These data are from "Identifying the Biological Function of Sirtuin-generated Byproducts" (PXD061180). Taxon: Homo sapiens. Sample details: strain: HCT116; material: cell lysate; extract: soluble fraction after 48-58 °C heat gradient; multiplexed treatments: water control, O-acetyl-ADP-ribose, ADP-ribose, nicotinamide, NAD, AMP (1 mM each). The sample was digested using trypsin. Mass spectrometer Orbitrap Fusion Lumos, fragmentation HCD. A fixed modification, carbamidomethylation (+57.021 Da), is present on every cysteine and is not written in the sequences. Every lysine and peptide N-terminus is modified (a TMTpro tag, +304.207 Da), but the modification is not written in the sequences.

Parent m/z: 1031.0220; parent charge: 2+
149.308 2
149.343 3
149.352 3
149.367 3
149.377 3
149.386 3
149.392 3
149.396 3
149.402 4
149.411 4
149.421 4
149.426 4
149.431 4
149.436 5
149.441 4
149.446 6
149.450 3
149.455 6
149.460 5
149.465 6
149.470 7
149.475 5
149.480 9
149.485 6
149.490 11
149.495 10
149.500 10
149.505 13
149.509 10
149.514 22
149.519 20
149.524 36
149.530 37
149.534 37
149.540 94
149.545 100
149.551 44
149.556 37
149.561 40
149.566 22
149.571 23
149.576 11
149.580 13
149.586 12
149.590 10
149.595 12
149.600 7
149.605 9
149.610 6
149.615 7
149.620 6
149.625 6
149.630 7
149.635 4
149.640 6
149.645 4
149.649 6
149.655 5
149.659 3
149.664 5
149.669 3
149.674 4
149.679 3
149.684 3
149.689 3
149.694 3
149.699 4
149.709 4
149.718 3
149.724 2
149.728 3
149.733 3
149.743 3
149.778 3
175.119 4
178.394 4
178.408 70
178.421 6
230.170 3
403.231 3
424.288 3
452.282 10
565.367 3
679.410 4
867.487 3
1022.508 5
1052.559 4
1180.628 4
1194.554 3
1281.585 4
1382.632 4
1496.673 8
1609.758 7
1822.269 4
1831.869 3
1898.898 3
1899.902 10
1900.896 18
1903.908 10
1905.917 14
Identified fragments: y1 +R = 175.119, y3 +VE = 403.231, y9 = 1194.554, y10 +S = 1281.585, y11 +T = 1382.632, y12 +N = 1496.673, y13 +L = 1609.758, b1 +F = 452.282, b2 +L = 565.367, b3 +N = 679.410, b5 +TS = 867.487, b7 +GQ = 1052.559, b8 +Q = 1180.628, a1 = 424.288, p-17(2+) = 1022.508
Best match: FLNTSGQQWYEVER, probability 90%
Chemical formula: C87[13C]7H138N22[15N]2O28; Calculated mass: 2060.0288 Da; Precursor error: +0.3 ppm; Cleavages seen: 9 of 13; Source protein: Copine-3 (CPNE3, O75131); Residues: 34-47; Taxon: Homo sapiens; Observed mass: 2060.029 Da; Order taken from the database: G6-Q7, W9-E11, V12-E13